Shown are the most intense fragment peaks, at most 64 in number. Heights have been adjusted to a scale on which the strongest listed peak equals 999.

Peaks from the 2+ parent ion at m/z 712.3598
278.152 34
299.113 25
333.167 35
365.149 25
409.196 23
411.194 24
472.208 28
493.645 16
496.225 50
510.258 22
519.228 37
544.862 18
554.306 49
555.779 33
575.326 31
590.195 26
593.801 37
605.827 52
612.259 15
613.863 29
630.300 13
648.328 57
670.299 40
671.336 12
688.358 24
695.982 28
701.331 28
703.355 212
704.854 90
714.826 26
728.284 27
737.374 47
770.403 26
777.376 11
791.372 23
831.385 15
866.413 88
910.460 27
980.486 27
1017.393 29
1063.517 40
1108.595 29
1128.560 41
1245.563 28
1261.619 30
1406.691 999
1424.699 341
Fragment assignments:
278.152	y2 +MK
409.196	y3 +M
496.225	y4 +S
737.374	y6 +QI
866.413	y7 +E
554.306	y9(2+) +LK
648.328	y11(2+) +GM
299.113	b3-H2O
1128.560	b10-H2O
630.300	b11-H2O(2+)
703.355	precursor-H2O(2+)
First choice: QGMLKEQISMMK (prob. 99%)
PTMs: none
Formula: C59H106N16O18S3
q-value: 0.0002
Order taken from the database: G2-M3, L4-K5, Q7-I8, M11-K12

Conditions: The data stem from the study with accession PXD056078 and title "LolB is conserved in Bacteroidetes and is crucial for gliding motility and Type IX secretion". Biological source: Flavobacterium johnsoniae. Enzyme used for proteolysis: trypsin. Which instrument? timsTOF Pro.